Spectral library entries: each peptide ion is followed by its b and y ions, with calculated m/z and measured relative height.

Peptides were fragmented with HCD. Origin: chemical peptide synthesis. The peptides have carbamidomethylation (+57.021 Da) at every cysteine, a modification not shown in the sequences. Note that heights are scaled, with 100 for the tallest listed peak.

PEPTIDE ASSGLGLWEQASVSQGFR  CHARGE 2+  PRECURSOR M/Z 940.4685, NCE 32
159.076 ... 3 <b2>
175.119 ... 7 <y1>
303.130 ... 5 <b4>
322.187 ... 1 <y2>
379.209 ... 11 <y3>
416.214 ... 5 <b5>
473.235 ... 7 <b6>
507.267 ... 8 <y4>
586.320 ... 6 <b7>
594.299 ... 32 <y5>
693.368 ... 13 <y6>
772.399 ... 6 <b8>
780.400 ... 36 <y7>
851.437 ... 39 <y8>
901.441 ... 4 <b9>
979.496 ... 49 <y9>
1029.500 ... 1 <b10>
1100.537 ... 1 <b11>
1108.538 ... 73 <y10>
1294.617 ... 100 <y11>
1407.702 ... 21 <y12>
1464.723 ... 52 <y13>
1577.807 ... 2 <y14>

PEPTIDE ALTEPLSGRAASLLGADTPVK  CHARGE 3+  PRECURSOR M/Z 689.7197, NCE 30
147.113 ... 7 <y1>
185.128 ... 18 <b2>
286.176 ... 9 <b3>
343.234 ... 10 <y3>
415.219 ... 4 <b4>
444.282 ... 12 <y4>
559.309 ... 3 <y5>
577.812 ... 2 <b12(2+)>
630.346 ... 3 <y6>
678.386 ... 5 <y14(2+)>
687.367 ... 18 <y7>
719.407 ... 1 <b15(2+)>
721.902 ... 8 <y15(2+)>
778.444 ... 6 <y16(2+)>
800.451 ... 7 <y8>
826.970 ... 100 <y17(2+)>
891.491 ... 14 <y18(2+)>
911.489 ... 2 <b19(2+)>
942.015 ... 43 <y19(2+)>
1000.567 ... 3 <y10>
1267.700 ... 2 <b13>

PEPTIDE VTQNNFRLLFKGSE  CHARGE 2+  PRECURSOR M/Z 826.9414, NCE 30
148.060 ... 17 <y1>
201.123 ... 17 <b2>
235.092 ... 11 <y2>
292.114 ... 8 <y3>
329.182 ... 4 <b3>
420.209 ... 100 <y4>
430.722 ... 7 <b7(2+)>
443.225 ... 7 <b4>
487.264 ... 16 <b8(2+)>
543.806 ... 8 <b9(2+)>
557.268 ... 6 <b5>
567.277 ... 54 <y5>
605.833 ... 5 <y10(2+)>
617.341 ... 4 <b10(2+)>
662.854 ... 6 <y11(2+)>
680.361 ... 11 <y6>
681.388 ... 12 <b11(2+)>
709.899 ... 68 <b12(2+)>
726.883 ... 55 <y12(2+)>
753.415 ... 41 <b13(2+)>
777.407 ... 71 <y13(2+)>
793.445 ... 9 <y7>
860.437 ... 21 <b7>
949.547 ... 21 <y8>
973.521 ... 22 <b8>
1086.605 ... 88 <b9>
1096.615 ... 15 <y9>
1210.658 ... 21 <y10>
1233.674 ... 98 <b10>
1324.701 ... 33 <y11>
1361.769 ... 11 <b11>
1452.759 ... 12 <y12>

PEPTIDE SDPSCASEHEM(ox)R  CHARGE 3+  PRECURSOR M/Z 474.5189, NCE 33
175.119 ... 5 <y1>
203.066 ... 46 <b2>
294.632 ... 12 <y4(2+)>
322.154 ... 11 <y2>
402.669 ... 11 <y6(2+)>
438.187 ... 15 <y7(2+)>
451.197 ... 17 <y3>
518.203 ... 42 <y8(2+)>
561.719 ... 100 <y9(2+)>
588.256 ... 22 <y4>
610.245 ... 66 <y10(2+)>
717.298 ... 8 <y5>
804.331 ... 24 <y6>
875.368 ... 21 <y7>
1035.398 ... 7 <y8>
1122.430 ... 8 <y9>

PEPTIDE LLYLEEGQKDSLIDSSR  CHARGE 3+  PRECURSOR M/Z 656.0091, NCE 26
175.119 ... 1 <y1>
227.175 ... 22 <b2>
262.151 ... 1 <y2>
289.151 ... 1 <y5(2+)>
345.693 ... 1 <y6(2+)>
349.183 ... 6 <y3>
390.239 ... 7 <b3>
464.210 ... 10 <y4>
503.323 ... 1 <b4>
510.770 ... 1 <y9(2+)>
574.799 ... 1 <y10(2+)>
577.294 ... 11 <y5>
595.309 ... 1 <b10(2+)>
603.310 ... 5 <y11(2+)>
632.365 ... 1 <b5>
638.825 ... 2 <b11(2+)>
667.831 ... 8 <y12(2+)>
690.378 ... 3 <y6>
695.367 ... 1 <b12(2+)>
732.352 ... 20 <y13(2+)>
751.909 ... 1 <b13(2+)>
761.408 ... 1 <b6>
777.410 ... 4 <y7>
788.894 ... 25 <y14(2+)>
818.429 ... 1 <b7>
870.426 ... 100 <y15(2+)>
892.437 ... 4 <y8>
926.968 ... 12 <y16(2+)>
946.488 ... 1 <b8>
1020.532 ... 2 <y9>
1148.591 ... 1 <y10>
1189.610 ... 1 <b10>
1205.612 ... 1 <y11>
1276.642 ... 2 <b11>
1334.655 ... 1 <y12>
1389.726 ... 1 <b12>

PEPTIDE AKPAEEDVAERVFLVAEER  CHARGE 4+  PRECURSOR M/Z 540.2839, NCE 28
175.119 ... 6 <y1>
200.139 ... 17 <b2>
252.624 ... 9 <y4(2+)>
302.158 ... 11 <y5(2+)>
304.162 ... 20 <y2>
313.661 ... 1 <b6(2+)>
358.701 ... 2 <y6(2+)>
371.174 ... 5 <b7(2+)>
399.535 ... 2 <b11(3+)>
420.709 ... 2 <b8(2+)>
432.558 ... 2 <b12(3+)>
433.204 ... 28 <y3>
473.265 ... 1 <y12(3+)>
497.272 ... 5 <b5>
504.241 ... 100 <y4>
519.275 ... 2 <b14(3+)>
559.819 ... 2 <y9(2+)>
598.799 ... 5 <b11(2+)>
603.310 ... 40 <y5>
621.315 ... 1 <y16(3+)>
624.341 ... 19 <y10(2+)>
626.314 ... 4 <b6>
648.333 ... 39 <b12(2+)>
653.665 ... 28 <y17(3+)>
659.859 ... 91 <y11(2+)>
696.364 ... 3 <y18(3+)>
709.394 ... 19 <y12(2+)>
716.394 ... 9 <y6>
721.867 ... 53 <b13(2+)>
741.341 ... 26 <b7>
766.907 ... 14 <y13(2+)>
778.409 ... 64 <b14(2+)>
827.944 ... 11 <b15(2+)>
831.428 ... 3 <y14(2+)>
840.410 ... 4 <b8>
863.462 ... 3 <y7>
895.950 ... 2 <y15(2+)>
911.447 ... 3 <b9>
931.468 ... 3 <y16(2+)>

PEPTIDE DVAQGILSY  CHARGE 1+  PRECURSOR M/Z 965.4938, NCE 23
182.081 ... 1 <y1>
215.103 ... 5 <b2>
269.113 ... 3 <y2>
286.140 ... 5 <b3>
382.197 ... 4 <y3>
414.198 ... 14 <b4>
471.220 ... 44 <b5>
495.281 ... 3 <y4>
552.303 ... 11 <y5>
584.304 ... 100 <b6>
680.361 ... 26 <y6>
697.388 ... 54 <b7>
751.398 ... 12 <y7>
784.420 ... 28 <b8>
850.467 ... 1 <y8>

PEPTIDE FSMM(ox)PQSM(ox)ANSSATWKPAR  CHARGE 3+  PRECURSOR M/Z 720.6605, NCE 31
175.119 ... 35 <y1>
343.209 ... 34 <y3>
366.148 ... 20 <b3>
471.304 ... 17 <y4>
513.184 ... 21 <b4>
657.383 ... 19 <y5>
711.843 ... 50 <y13(2+)>
758.431 ... 17 <y6>
775.873 ... 10 <y14(2+)>
824.399 ... 100 <y15(2+)>
916.500 ... 11 <y8>
963.437 ... 10 <y17(2+)>
1003.532 ... 17 <y9>
1117.575 ... 9 <y10>
1188.612 ... 9 <y11>

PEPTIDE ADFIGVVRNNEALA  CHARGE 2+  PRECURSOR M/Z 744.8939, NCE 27
187.071 ... 6 <b2>
203.139 ... 48 <y2>
274.176 ... 5 <y3>
334.140 ... 100 <b3>
403.219 ... 1 <y4>
447.224 ... 19 <b4>
504.245 ... 13 <b5>
543.788 ... 3 <b10(2+)>
603.314 ... 18 <b6>
608.309 ... 44 <b11(2+)>
643.828 ... 29 <b12(2+)>
700.370 ... 5 <b13(2+)>
702.382 ... 5 <b7>
787.406 ... 21 <y7>
858.483 ... 11 <b8>
886.474 ... 36 <y8>
972.526 ... 6 <b9>
985.543 ... 13 <y9>
1042.564 ... 95 <y10>
1086.569 ... 5 <b10>
1155.648 ... 11 <y11>
1215.612 ... 19 <b11>
1286.649 ... 64 <b12>
1302.716 ... 2 <y12>

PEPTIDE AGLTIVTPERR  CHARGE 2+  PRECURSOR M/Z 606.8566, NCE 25
175.119 ... 29 <y1>
242.150 ... 11 <b3>
329.685 ... 4 <y5(2+)>
331.220 ... 100 <y2>
343.198 ... 17 <b4>
379.219 ... 4 <y6(2+)>
435.761 ... 8 <y7(2+)>
456.282 ... 11 <b5>
486.285 ... 16 <y8(2+)>
542.827 ... 8 <y9(2+)>
555.350 ... 13 <b6>
557.315 ... 20 <y4>
571.338 ... 5 <y10(2+)>
656.398 ... 14 <b7>
658.363 ... 22 <y5>
757.432 ... 21 <y6>
870.516 ... 6 <y7>
882.493 ... 24 <b9>
971.563 ... 2 <y8>
1038.594 ... 14 <b10>

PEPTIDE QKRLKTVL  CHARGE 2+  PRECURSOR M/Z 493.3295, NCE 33
132.102 ... 25 <y1>
231.170 ... 32 <y2>
427.782 ... 100 <b7(2+)>
654.441 ... 55 <b5>
755.489 ... 30 <b6>